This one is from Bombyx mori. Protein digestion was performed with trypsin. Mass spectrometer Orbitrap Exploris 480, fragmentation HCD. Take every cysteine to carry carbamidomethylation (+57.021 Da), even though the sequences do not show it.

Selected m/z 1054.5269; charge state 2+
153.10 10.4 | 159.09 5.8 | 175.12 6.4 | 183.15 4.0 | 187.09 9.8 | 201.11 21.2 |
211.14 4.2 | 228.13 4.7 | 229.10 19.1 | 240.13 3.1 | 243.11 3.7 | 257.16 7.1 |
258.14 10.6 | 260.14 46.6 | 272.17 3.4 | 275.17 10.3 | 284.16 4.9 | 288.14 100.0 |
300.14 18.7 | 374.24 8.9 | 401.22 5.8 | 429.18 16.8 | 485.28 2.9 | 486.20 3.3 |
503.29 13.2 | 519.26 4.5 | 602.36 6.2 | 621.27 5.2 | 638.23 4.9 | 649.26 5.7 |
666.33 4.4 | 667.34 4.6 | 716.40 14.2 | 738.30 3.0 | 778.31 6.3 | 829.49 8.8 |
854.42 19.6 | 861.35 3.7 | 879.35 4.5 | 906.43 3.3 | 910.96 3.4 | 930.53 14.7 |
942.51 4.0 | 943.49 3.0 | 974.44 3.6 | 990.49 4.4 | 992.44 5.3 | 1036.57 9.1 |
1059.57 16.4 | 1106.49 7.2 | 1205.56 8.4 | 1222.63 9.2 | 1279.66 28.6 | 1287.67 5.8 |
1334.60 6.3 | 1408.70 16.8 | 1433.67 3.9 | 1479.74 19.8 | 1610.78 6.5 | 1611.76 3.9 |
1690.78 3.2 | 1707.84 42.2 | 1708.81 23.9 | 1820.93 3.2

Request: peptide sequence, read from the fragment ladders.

The neutral mass is 2107.039 Da for the 2+ precursor at m/z 1054.5269.

Take water plus a proton (19.018) as the start and read the y series from the C-terminus:
y2 275.17: +256.15 = a mass that would fit K + Q
y3 374.24: +99.07 = V
y4 503.29: +129.05 = E
y5 602.36: +99.07 = V
y6 716.40: +114.04 = N
y7 829.49: +113.09 = L/I
y8 930.53: +101.04 = T
y9 1059.57: +129.04 = E
y10 1222.63: +163.06 = Y
y11 1279.66: +57.03 = G
y12 1408.70: +129.04 = E
y13 1479.74: +71.04 = A
y14 1610.78: +131.04 = M
y15 1707.84: +97.06 = P
y16 1820.93: +113.09 = L/I
Step from the last y ion to MH+: 287.12 = a mass that would fit T + W

The b ions, taken from the N-terminus, build up from a proton (1.007):
b2 288.14: +287.13 = a mass that would fit M + R, or T + W
b3 401.22: +113.08 = L/I

That gives <287.13>LPMAEGYETLNVEV<256.15>; these steps do not settle the rest. Any L could be I.

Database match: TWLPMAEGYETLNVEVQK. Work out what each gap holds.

287.13: TW, 287.127 by calculation
256.15: QK, 256.154 by calculation
Whole peptide: calculated 2107.030 Da, measured 2107.039.

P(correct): 0.99
Fragment matches: 275.17 y2 | 374.24 y3 | 503.29 y4 | 602.36 y5 | 716.40 y6 | 829.49 y7 | 930.53 y8 | 1059.57 y9 | 1222.63 y10 | 1279.66 y11 | 1408.70 y12 | 1479.74 y13 | 1610.78 y14 | 1707.84 y15 | 854.42 y15^2 | 1820.93 y16 | 910.96 y16^2 | 288.14 b2 | 401.22 b3 | 257.16 y2-H2O | 258.14 y2-NH3 | 485.28 y4-H2O | 1690.78 y15-NH3 | 260.14 a2 | 183.15 LP-CO internal | 201.11 PM-CO internal | 211.14 LP internal | 228.13 LN internal | 229.10 PM internal | 300.14 PMA internal | 429.18 PMAE internal | 159.09 immonium W